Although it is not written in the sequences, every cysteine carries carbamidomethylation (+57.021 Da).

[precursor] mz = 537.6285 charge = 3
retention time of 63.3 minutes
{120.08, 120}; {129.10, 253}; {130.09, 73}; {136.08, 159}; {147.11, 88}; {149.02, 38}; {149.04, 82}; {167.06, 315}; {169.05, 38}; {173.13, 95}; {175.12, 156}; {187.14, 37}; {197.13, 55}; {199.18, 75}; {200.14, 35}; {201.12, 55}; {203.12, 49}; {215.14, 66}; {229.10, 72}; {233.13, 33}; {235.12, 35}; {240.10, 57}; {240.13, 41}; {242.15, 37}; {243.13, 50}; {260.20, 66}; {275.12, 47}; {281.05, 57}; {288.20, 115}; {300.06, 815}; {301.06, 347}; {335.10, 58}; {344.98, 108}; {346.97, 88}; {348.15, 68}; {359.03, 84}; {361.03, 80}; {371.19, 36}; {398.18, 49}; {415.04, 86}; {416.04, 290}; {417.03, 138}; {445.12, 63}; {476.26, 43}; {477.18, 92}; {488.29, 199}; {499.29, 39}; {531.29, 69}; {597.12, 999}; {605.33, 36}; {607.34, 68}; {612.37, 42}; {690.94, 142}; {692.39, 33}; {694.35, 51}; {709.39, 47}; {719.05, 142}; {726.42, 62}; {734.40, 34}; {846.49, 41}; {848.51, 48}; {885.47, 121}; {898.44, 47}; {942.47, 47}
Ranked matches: {"KQLELNPYHPMIK": "90%"}
Calculated monoisotopic mass: 1609.8650 Da; Error: -0.8 ppm; Neutral mass: 1609.864 Da; Order not fixed by the main ion series: K1-E4, P7-H9, P10-M11
Peak annotations:
m/z 147.11: y1+
m/z 260.20: y2+
m/z 488.29: y4+
m/z 885.47: y7+
m/z 499.29: b4+
m/z 612.37: b5+
m/z 726.42: b6+
m/z 129.10: y1-H2O+
m/z 130.09: y1-NH3+
m/z 240.13: b2-NH3+
m/z 120.08: b2-H2O++
m/z 709.39: b6-NH3+
m/z 136.08: immonium Y

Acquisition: In terms of species, the sample is from Schistosoma mansoni. Adult worms perfused from mice at 45 days, fixed in RNAlater, microdissected; sonicated, RapiGest denaturation, reduction/alkylation, trypsin digestion; nano-LC-MS/MS DDA on Q Exactive HF, Orbitrap Fusion (CID/HCD) or Q Exactive (geLC). Sample conditions: material: male posterior third (back end); time: adult, 45 days after mouse infection; sex: male. Protein digestion was performed with trypsin.